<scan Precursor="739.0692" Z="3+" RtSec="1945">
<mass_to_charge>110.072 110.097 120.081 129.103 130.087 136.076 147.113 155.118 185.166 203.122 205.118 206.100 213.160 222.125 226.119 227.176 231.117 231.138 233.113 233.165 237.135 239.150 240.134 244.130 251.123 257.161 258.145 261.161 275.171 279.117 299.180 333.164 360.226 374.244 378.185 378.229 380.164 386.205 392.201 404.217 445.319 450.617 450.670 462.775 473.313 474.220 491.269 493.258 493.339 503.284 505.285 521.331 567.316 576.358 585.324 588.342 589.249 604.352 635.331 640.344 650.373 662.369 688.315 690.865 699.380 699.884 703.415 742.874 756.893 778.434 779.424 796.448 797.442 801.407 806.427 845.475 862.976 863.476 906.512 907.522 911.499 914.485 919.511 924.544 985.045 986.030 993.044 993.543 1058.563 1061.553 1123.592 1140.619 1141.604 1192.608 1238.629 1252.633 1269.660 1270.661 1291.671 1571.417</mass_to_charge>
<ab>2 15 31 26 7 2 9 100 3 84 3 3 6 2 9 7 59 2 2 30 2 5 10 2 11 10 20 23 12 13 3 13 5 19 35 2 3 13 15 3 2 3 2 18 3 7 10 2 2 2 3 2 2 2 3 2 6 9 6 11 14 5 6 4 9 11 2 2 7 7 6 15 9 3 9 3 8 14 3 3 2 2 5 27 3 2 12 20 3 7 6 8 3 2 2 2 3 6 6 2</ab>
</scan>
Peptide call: VMFLLVDKETDKRHVEQK
Certainty: very high, 99%
Error: +1.2 ppm | Backbone bonds with an ion: 16 of 17 | Observed mass: 2214.186 Da | Order not shown by the fragments: T10-D11
Fragment assignments:
imm. H: 110.072
imm. F: 120.081
y(1)-H2O: 129.103
y(1)-NH3: 130.087
y(1): 147.113
internal LV-CO: 185.166
a(2): 203.122
internal LV: 213.160
internal LL: 227.176
b(2): 231.117
internal FL-CO: 233.165
internal HV: 237.135
internal DK: 244.130
internal MF-CO: 251.123
y(2)-H2O: 257.161
y(2)-NH3: 258.145
internal FL: 261.161
y(2): 275.171
internal MF: 279.117
internal FLL: 374.244
b(3): 378.185
y(3)-H2O: 386.205
internal MFL: 392.201
y(3): 404.217
y(7)^2: 462.775
internal FLLV: 473.313
internal DKET: 474.220
b(4): 491.269
y(4): 503.284
internal MFLL: 505.285
internal KRHV: 521.331
a(5): 576.358
b(5): 604.352
y(10)^2: 635.331
y(5): 640.344
y(16)^3: 662.369
y(11)-NH3^2: 690.865
y(11)^2: 699.380
y(11)^2 isotope: 699.884
b(6): 703.415
y(12)^2: 756.893
y(6)-H2O: 778.434
y(6)-NH3: 779.424
y(6): 796.448
y(13)^2: 806.427
y(14)^2: 862.976
y(14)^2 isotope: 863.476
b(15)^2: 906.512
y(7)-NH3: 907.522
y(15)^2: 919.511
y(7): 924.544
y(16)^2: 993.044
y(16)^2 isotope: 993.543
y(17)^2: 1058.563
y(9)-NH3: 1123.592
y(9): 1140.619
y(10)-NH3: 1252.633
y(10): 1269.660
b(11): 1291.671

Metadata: The origin of the sample is Homo sapiens. Digested with trypsin. Tandem mass spectra were obtained by HCD.